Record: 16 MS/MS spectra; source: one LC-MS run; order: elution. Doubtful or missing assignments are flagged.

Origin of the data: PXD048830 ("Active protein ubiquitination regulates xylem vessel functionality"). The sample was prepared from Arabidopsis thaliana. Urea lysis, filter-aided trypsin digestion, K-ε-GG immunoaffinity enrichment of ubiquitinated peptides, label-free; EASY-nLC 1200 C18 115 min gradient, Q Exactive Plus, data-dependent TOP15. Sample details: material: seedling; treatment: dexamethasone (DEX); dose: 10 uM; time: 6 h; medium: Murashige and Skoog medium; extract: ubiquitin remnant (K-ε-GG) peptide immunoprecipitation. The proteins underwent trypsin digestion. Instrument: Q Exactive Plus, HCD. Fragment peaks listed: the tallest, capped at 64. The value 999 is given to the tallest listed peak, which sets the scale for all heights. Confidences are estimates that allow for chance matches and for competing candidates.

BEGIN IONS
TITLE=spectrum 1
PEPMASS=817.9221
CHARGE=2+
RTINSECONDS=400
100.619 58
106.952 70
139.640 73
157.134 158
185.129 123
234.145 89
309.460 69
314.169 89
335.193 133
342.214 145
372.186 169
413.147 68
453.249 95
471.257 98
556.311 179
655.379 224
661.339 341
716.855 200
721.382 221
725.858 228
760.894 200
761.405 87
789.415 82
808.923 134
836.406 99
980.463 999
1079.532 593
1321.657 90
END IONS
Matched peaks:
234.15	y2+ +SK
335.19	y3+ +T
721.38	y6+ +SGK(+114.04)
836.41	y7+ +D
980.46	y9+ +GS
1079.53	y10+ +V
1321.66	y11+ +K(+114.04)
661.34	y11++
725.86	y12++ +E
185.13	b2+ +AI
314.17	b3+ +E
556.31	b4+ +K(+114.04)
655.38	b5+ +V
716.86	y12-H2O++
157.13	a2+
808.92	prec-H2O++
342.21	K(+114.04)V internal
372.19	EK(+114.04) internal
471.26	EK(+114.04)V internal
Proposed sequence: AIEK(+114.04)VGSDSGK(+114.04)TSK - 90%
Formula: C66H115N21O27 | Bonds covered: 8 of 13 | Neutral mass: 1633.830 Da

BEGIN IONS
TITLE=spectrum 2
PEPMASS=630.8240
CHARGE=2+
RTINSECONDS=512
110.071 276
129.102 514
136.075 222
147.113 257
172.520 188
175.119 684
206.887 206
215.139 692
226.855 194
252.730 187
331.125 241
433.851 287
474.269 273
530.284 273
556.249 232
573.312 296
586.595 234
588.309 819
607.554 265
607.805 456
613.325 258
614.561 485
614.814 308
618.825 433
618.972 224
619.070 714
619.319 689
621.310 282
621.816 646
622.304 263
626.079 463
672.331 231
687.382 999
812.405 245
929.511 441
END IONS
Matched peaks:
175.12	y1+ +R
474.27	y4+ +GEI
588.31	y5+ +N
687.38	y6+ +V
929.51	y7+ +K(+114.04)
331.13	b3+ +NSE
672.33	b5+ +K(+114.04)V
621.31	prec-H2O++
621.82	prec-H2O++ iso1
Proposed sequence: NSEK(+114.04)VNGEIR selected as M+1 - 99%
Formula: C50H86N18O20 | Bonds covered: 5 of 9 | Neutral mass: 1259.633 Da (M+1 peak)

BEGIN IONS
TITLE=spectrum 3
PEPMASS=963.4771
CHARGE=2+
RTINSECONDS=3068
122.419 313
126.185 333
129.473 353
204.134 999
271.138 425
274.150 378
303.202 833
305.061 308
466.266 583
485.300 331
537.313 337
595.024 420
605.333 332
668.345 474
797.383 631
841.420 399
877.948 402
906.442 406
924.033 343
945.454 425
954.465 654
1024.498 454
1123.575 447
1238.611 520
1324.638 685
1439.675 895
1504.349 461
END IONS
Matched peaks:
204.13	y2+ +GK
303.20	y3+ +V
466.27	y4+ +Y
537.31	y5+ +A
668.35	y6+ +M
797.38	y7+ +E
1024.50	y9+ +NL
1123.58	y10+ +V
1324.64	y12+ +SN
1439.68	y13+ +D
841.42	y14++ +K(+114.04)
954.47	prec-NH3++
Proposed sequence: ATAK(+114.04)DSNVNLEMAYVGK selected as M+1 - 99%
Formula: C81H133N23O29S | Bonds covered: 11 of 16 | Neutral mass: 1924.940 Da (M+1 peak)

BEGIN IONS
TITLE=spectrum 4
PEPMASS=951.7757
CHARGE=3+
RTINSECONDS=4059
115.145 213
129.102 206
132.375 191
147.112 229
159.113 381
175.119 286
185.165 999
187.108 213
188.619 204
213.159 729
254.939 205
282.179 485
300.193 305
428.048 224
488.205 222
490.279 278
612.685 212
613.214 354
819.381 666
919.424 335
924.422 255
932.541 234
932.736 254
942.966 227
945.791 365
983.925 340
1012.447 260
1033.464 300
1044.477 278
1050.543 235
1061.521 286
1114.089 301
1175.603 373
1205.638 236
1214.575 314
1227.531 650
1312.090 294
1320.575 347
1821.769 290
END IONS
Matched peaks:
175.12	y1+ +R
819.38	y7+
1061.52	y8+ +K(+114.04)
919.42	y15++
983.93	y16++ +E
1033.46	y17++ +V
1227.53	y21++
1320.58	y23++ +SV
213.16	b2+ +LV
300.19	b3+ +S
1044.48	y8-NH3+
1312.09	y23-NH3++
282.18	b3-H2O+
185.17	a2+
159.11	VS-CO internal
187.11	VS internal
Proposed sequence: LVSVGEDSVENSDAEM(+15.99)LK(+114.04)SDEELAR selected as M+1 - 90%
Formula: C115H190N32O50S | Bonds covered: 9 of 24 | Neutral mass: 2852.305 Da (M+1 peak)

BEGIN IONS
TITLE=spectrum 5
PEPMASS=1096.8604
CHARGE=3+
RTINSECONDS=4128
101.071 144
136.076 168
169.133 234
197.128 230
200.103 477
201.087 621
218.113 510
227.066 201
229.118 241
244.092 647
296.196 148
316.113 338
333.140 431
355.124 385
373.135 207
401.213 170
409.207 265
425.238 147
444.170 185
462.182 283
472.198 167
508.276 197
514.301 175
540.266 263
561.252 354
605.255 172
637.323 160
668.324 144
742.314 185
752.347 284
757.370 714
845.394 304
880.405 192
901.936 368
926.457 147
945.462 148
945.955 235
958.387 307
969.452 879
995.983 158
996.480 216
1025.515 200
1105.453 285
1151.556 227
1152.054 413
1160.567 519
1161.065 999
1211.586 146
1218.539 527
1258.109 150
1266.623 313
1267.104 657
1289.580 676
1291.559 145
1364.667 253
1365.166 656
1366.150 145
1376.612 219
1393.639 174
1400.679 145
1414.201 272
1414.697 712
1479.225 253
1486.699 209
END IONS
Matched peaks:
218.11	y2+ +QA
333.14	y3+ +D
462.18	y4+ +E
561.25	y5+ +V
757.37	y7+ +PV
969.45	y9+ +PD
1211.59	y10+ +K(+114.04)
1486.70	y13+ +STS
605.26	b5+
742.31	b6+ +H
958.39	b8+ +TD
1105.45	b9+ +F
1218.54	b10+ +L
1289.58	b11+ +A
1376.61	b12+ +S
845.39	b14++ +K(+114.04)A
901.94	b15++ +L
945.46	b16++ +S
995.98	b17++ +T
1160.57	b19++ +SK(+114.04)
1364.67	b23++
1414.20	b24++ +V
200.10	y2-H2O+
201.09	y2-NH3+
316.11	y3-NH3+
444.17	y4-H2O+
1151.56	b19-H2O++
1152.05	b19-NH3++
169.13	PV-CO internal
197.13	PV internal
229.12	VE internal
244.09	DQ internal
296.20	PVV internal
355.12	EDQ-H2O internal
373.14	EDQ internal
401.21	ASK(+114.04) internal
409.21	PDPV internal
425.24	PVVE internal
508.28	PDPVV internal
514.30	LASK(+114.04) internal
540.27	PVVED internal
637.32	PDPVVE internal
668.32	PVVEDQ internal
101.07	imm(Q)
136.08	imm(Y)
996.48	b17++ iso1
1161.07	b19++ iso1
1365.17	b23++ iso1
1414.70	b24++ iso1
Proposed sequence: SPYQEHTDFLASK(+114.04)ALSTSK(+114.04)PDPVVEDQA - 70%
Neutral mass: 3287.559 Da

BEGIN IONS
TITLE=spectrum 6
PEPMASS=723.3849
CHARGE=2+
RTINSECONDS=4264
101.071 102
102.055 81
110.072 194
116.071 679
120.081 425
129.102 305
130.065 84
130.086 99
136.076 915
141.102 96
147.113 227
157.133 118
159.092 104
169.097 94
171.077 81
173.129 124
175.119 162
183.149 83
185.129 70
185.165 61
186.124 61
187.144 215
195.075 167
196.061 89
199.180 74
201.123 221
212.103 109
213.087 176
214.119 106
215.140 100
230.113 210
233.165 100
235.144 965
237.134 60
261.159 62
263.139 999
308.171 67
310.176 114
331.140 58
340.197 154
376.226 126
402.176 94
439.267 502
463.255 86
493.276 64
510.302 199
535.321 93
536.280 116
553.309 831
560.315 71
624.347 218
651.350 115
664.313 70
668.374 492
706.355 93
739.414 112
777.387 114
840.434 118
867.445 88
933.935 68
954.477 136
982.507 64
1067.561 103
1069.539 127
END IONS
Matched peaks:
116.07	y1+ +P
230.11	y2+ +N
668.37	y5+ +PK(+114.04)V
739.41	y6+ +A
982.51	y8+ +GW
1069.54	y9+ +S
263.14	b2+ +YV
376.23	b3+ +I
463.26	b4+ +S
706.36	b6+ +GW
777.39	b7+ +A
212.10	y2-H2O+
213.09	y2-NH3+
553.31	y4-H2O+
651.35	y5-NH3+
235.14	a2+
141.10	AP-CO internal
169.10	AP internal
173.13	IS-CO internal
186.12	VN-CO internal
201.12	IS internal
214.12	VN internal
331.14	SGW internal
340.20	PK(+114.04) internal
402.18	SGWA internal
439.27	PK(+114.04)V internal
510.30	APK(+114.04)V internal
136.08	imm(Y)
159.09	imm(W)
Proposed sequence: YVISGWAPK(+114.04)VNP selected as M+1 - 99%
Formula: C68H101N17O18 | Bonds covered: 7 of 11 | Neutral mass: 1444.755 Da (M+1 peak)

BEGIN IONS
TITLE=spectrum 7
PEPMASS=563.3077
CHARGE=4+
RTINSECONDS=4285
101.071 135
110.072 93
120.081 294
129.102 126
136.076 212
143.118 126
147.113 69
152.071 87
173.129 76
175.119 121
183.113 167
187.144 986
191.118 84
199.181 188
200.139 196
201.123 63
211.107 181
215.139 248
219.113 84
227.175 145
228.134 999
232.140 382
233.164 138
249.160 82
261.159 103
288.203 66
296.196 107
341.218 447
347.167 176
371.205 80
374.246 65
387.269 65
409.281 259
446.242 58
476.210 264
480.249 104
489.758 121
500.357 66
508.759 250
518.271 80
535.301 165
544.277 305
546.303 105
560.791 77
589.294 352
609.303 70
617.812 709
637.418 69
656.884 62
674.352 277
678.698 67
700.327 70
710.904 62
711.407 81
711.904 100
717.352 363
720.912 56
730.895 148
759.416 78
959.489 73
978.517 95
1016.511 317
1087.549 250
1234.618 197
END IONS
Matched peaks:
147.11	y1+ +K
191.12	y3++ +PH
535.30	y5+ +PG
446.24	y8++ +GGK(+114.04)
978.52	y9+ +S
489.76	y9++
546.30	y10++ +L
129.10	y1-H2O+
518.27	y5-NH3+
544.28	b5-H2O+
249.16	a2+
110.07	imm(H)
136.08	imm(Y)
Proposed sequence: LYGVEPVESAILSGGK(+114.04)PGPHK selected as M+1 - 80%
Neutral mass: 2249.202 Da (M+1 peak)

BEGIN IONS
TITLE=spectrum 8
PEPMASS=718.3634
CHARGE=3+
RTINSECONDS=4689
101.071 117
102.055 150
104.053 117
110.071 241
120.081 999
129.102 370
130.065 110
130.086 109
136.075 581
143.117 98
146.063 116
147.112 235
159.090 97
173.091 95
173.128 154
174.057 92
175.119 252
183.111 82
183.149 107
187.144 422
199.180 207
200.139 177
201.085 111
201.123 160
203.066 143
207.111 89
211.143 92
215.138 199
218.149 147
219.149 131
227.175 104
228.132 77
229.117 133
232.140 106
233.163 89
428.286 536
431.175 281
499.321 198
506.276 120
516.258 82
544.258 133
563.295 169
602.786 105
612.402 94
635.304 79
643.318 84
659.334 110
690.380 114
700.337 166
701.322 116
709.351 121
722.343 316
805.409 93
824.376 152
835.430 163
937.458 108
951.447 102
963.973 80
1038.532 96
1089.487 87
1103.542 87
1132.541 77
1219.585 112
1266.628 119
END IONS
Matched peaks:
175.12	y1+ +R
506.28	y4+ +FPS
635.30	y5+ +E
722.34	y6+ +S
835.43	y7+ +I
602.79	b9++
659.33	b10++ +L
937.46	b15-NH3++
102.06	imm(E)
104.05	imm(M)
120.08	imm(F)
Proposed sequence: RPAK(+114.04)FTMEELISEFPSR selected as M+1 - 60%
Neutral mass: 2152.068 Da (M+1 peak)

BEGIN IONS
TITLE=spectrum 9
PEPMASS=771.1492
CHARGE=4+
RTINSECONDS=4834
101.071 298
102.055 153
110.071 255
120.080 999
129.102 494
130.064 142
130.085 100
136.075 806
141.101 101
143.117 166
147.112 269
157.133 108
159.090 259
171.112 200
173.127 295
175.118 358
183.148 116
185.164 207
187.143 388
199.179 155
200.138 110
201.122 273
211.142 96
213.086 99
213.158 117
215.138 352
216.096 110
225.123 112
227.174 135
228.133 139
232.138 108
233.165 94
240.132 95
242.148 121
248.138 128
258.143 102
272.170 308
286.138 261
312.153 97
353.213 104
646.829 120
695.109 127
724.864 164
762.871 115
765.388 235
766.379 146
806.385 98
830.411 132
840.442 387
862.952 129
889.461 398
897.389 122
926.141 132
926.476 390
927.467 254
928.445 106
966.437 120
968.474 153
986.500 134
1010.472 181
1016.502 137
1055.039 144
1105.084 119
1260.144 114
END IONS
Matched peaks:
175.12	y1+ +R
724.86	y10++
830.41	y12++ +PN
1055.04	y16++
1260.14	y20++
840.44	y20+++
889.46	y21+++ +F
286.14	b3+ +DGI
646.83	b12++
258.14	a3+
766.38	prec-NH3++++
312.15	PDV internal
101.07	imm(Q)
102.06	imm(E)
110.07	imm(H)
120.08	imm(F)
136.08	imm(Y)
159.09	imm(W)
Proposed sequence: DGIQFPDVVHALKPNPK(+114.04)TNIQEYWR selected as M+2 - 55%
Neutral mass: 3080.568 Da (M+2 peak)

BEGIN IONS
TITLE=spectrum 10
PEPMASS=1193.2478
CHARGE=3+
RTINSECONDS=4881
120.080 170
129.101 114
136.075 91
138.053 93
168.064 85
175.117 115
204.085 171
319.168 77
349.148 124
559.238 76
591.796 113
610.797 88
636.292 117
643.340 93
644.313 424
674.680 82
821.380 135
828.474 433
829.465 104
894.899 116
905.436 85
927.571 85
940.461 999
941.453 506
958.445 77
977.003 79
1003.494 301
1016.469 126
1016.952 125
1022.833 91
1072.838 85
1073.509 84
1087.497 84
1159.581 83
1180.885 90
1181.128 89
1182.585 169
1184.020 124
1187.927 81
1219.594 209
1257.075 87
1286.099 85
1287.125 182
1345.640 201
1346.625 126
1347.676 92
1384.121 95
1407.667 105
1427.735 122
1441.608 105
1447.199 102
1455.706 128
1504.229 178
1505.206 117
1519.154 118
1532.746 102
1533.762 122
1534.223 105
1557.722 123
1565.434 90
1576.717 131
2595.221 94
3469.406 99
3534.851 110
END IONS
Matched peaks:
175.12	y1+ +R
319.17	y3+ +GS
644.31	y6+ +PPM
940.46	y9+ +PQA
1182.59	y10+ +K(+114.04)
591.80	y10++
1345.64	y11+ +Y
1003.49	y17++
1504.23	y28++
1532.75	y29++ +G
349.15	b3+ +FSN
1455.71	b15+
1557.72	y13-H2O+
1447.20	y27-NH3++
636.29	TEYK(+114.04) internal
643.34	PVDAFL internal
120.08	imm(F)
136.08	imm(Y)
Proposed sequence: FSNYGPPPSGPSAPVDAFLVTEYK(+114.04)PQAPPMGSR selected as M+2 - 90%
Formula: C162H239N41O49S | Bonds covered: 11 of 32 | Neutral mass: 3576.722 Da (M+2 peak)

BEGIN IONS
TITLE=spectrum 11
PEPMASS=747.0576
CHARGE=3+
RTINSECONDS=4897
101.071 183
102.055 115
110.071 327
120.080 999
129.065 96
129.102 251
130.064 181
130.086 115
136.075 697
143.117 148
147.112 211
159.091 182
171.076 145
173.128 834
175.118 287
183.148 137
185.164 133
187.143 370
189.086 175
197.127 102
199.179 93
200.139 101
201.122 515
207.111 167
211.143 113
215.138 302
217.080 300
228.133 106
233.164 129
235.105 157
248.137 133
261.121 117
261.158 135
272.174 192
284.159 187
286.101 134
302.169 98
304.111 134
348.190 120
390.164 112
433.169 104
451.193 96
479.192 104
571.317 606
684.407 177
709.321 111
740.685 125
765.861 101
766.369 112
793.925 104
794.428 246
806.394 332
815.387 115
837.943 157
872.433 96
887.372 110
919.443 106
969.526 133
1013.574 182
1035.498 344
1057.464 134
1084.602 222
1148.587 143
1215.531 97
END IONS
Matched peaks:
175.12	y1+ +R
272.17	y2+ +P
571.32	y5+ +PTT
684.41	y6+ +L
1013.57	y8+ +SK(+114.04)
1084.60	y9+ +A
793.93	y13++
217.08	b2+ +TD
304.11	b3+ +S
286.10	b3-H2O+
433.17	b4-H2O+
189.09	a2+
348.19	SFL internal
390.16	PYE internal
102.06	imm(E)
120.08	imm(F)
136.08	imm(Y)
794.43	y13++ iso1
Proposed sequence: TDSFLSPYEIASK(+114.04)LPTTPR selected as M+2 - 99%
Formula: C100H157N25O33 | Bonds covered: 9 of 18 | Neutral mass: 2238.151 Da (M+2 peak)

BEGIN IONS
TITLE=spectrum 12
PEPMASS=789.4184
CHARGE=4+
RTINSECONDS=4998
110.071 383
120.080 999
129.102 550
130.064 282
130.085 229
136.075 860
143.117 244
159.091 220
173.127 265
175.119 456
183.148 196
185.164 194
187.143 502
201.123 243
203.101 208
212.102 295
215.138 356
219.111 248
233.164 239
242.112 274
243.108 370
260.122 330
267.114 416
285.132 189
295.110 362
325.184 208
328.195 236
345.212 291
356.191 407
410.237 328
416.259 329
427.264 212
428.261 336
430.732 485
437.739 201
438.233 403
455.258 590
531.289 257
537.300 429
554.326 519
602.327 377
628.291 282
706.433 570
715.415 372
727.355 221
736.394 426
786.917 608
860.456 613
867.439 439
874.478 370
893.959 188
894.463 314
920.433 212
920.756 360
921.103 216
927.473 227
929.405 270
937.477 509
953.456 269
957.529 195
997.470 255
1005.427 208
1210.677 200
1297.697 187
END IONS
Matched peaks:
175.12	y1+ +R
416.26	y3+ +LQ
531.29	y4+ +D
602.33	y5+ +A
715.42	y6+ +L
957.53	y7+ +K(+114.04)
1210.68	y10+ +GPV
1297.70	y11+ +S
736.39	y13++ +SS
786.92	y14++ +T
893.96	y16++ +DV
937.48	y17++ +S
867.44	y24+++
243.11	b3+ +AGN
356.19	b4+ +L
455.26	b5+ +V
554.33	b6+ +V
438.23	b5-NH3+
537.30	b6-NH3+
328.20	a4+
427.26	a5+
242.11	SGP internal
325.18	PNL internal
410.24	VVPN internal
628.29	PNLSSE internal
894.46	y16++ iso1
Proposed sequence: AGNLVVPNLSSEVSDVTSSSGPVK(+114.04)LADLQR selected as M+1 - 95%
Formula: C133H225N39O49 | Bonds covered: 16 of 29 | Neutral mass: 3153.644 Da (M+1 peak)

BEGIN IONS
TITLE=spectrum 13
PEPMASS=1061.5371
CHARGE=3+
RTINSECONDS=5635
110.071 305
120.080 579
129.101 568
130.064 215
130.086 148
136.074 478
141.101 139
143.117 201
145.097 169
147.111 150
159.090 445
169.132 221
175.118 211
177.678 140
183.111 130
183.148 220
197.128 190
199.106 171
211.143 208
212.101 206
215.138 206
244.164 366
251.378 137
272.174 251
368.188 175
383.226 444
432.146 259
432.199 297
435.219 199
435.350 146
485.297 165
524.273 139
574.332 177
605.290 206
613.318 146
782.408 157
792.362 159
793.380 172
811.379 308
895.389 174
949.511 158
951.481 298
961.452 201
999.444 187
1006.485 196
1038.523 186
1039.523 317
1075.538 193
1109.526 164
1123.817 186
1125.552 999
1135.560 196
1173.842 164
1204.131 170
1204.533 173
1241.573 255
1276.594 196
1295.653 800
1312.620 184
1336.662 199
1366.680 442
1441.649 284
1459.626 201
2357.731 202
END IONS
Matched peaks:
147.11	y1+ +K
244.16	y2+ +P
485.30	y4+ +LQ
951.48	y8+
1038.52	y9+ +S
1125.55	y10+ +S
1295.65	y12+ +GI
1366.68	y13+ +A
811.38	b9+
1241.57	b13+
1312.62	b14+ +A
129.10	y1-H2O+
130.09	y1-NH3+
212.10	b3-H2O+
793.38	b9-H2O+
1441.65	b15-H2O+
1135.56	b23-NH3++
145.10	a2+
574.33	AFK(+114.04)L internal
120.08	imm(F)
1039.52	y9+ iso1
Proposed sequence: ATGPNGEALTAEEAFK(+114.04)LAGISSGFFDLQPK selected as M+2 - 90%
Formula: C142H218N36O47 | Bonds covered: 11 of 29 | Neutral mass: 3181.589 Da (M+2 peak)

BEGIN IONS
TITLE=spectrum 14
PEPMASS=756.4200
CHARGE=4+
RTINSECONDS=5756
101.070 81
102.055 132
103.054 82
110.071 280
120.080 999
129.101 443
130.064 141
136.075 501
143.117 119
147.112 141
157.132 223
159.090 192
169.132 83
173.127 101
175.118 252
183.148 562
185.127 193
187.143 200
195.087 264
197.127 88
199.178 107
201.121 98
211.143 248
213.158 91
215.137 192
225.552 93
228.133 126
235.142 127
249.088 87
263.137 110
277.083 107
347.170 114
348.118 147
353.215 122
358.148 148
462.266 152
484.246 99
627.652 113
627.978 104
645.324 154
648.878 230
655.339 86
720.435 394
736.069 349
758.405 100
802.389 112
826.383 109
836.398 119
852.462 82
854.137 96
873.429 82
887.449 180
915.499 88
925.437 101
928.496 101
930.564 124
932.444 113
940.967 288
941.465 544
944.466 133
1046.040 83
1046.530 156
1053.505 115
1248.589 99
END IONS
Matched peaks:
175.12	y1+ +R
826.38	y7+
925.44	y8+ +V
1053.51	y9+ +Q
940.97	y16++
627.65	y16+++
1046.04	y18++ +PI
720.44	b6+
930.56	b8+ +PI
932.44	y16-NH3++
358.15	GNW internal
462.27	PPGPI internal
101.07	imm(Q)
110.07	imm(H)
120.08	imm(F)
159.09	imm(W)
941.47	y16++ iso1
Proposed sequence: LK(+114.04)LPPGPIPIPIFGNWLQVGDDLNHR selected as M+2 - 35% / LK(+114.04)LPPGPIPIPIFGN(+0.98)WLQVGDDLNHR selected as M+1 - 30%
Neutral mass: 3021.651 Da (M+2 peak)

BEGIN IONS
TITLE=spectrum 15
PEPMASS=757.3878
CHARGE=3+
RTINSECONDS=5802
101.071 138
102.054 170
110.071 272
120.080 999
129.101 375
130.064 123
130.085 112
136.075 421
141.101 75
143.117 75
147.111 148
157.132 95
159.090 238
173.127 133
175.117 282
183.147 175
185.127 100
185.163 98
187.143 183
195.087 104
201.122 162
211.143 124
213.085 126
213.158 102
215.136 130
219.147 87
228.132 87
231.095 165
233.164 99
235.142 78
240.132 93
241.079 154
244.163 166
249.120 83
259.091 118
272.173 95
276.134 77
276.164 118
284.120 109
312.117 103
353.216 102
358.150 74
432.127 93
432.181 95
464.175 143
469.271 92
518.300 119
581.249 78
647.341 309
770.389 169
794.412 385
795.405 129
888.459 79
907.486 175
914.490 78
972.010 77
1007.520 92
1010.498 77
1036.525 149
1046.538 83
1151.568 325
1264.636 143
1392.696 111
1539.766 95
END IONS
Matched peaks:
175.12	y1+ +R
276.16	y2+ +T
518.30	y3+ +K(+114.04)
647.34	y4+ +E
794.41	y5+ +F
907.49	y6+ +L
1036.53	y7+ +E
1151.57	y8+ +D
1264.64	y9+ +L
1392.70	y11+ +GA
1539.77	y12+ +F
770.39	y12++
259.09	b2+ +EE
241.08	b2-H2O+
312.12	b3-H2O+
102.05	a1+
231.10	a2+
157.13	AL-CO internal
173.13	TV-CO internal
185.13	AL internal
185.16	VI-CO internal
201.12	TV internal
213.16	VI internal
276.13	FGA internal
120.08	imm(F)
Proposed sequence: EEASTVIFGALDELFEK(+114.04)TR selected as M+1 - 99%
Formula: C100H157N25O35 | Bonds covered: 12 of 18 | Neutral mass: 2269.142 Da (M+1 peak)

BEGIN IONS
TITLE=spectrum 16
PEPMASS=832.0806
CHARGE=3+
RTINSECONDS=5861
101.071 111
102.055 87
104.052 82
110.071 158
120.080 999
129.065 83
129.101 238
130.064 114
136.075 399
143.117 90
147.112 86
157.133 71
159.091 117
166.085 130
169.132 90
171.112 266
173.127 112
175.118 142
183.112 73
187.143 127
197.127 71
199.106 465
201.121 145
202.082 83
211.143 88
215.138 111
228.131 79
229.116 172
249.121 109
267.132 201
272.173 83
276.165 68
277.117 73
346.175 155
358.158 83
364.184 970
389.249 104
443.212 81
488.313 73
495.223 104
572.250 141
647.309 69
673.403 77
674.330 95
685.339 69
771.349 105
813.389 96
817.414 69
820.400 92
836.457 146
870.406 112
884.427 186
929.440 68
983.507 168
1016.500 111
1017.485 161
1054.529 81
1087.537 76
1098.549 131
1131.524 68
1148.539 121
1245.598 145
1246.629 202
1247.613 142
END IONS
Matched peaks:
166.09	y1+ +F
267.13	y2+ +T
364.18	y3+ +P
495.22	y4+ +M
229.12	b2+ +ID
443.21	b4+ +VD
572.25	b5+ +E
685.34	b6+ +L
813.39	b7+ +Q
884.43	b8+ +A
983.51	b9+ +V
1054.53	b10+ +A
249.12	y2-H2O+
346.18	y3-H2O+
1017.49	y17-H2O++
201.12	a2+
143.12	AV-CO internal
171.11	AV internal
199.11	PT internal
277.12	EF internal
358.16	DEL internal
647.31	QEFK(+114.04) internal
101.07	imm(Q)
102.06	imm(E)
104.05	imm(M)
120.08	imm(F)
Proposed sequence: IDVDELQAVAQEFK(+114.04)VEAMPTF - 99%
Formula: C111H172N26O37S | Bonds covered: 12 of 20 | Neutral mass: 2493.220 Da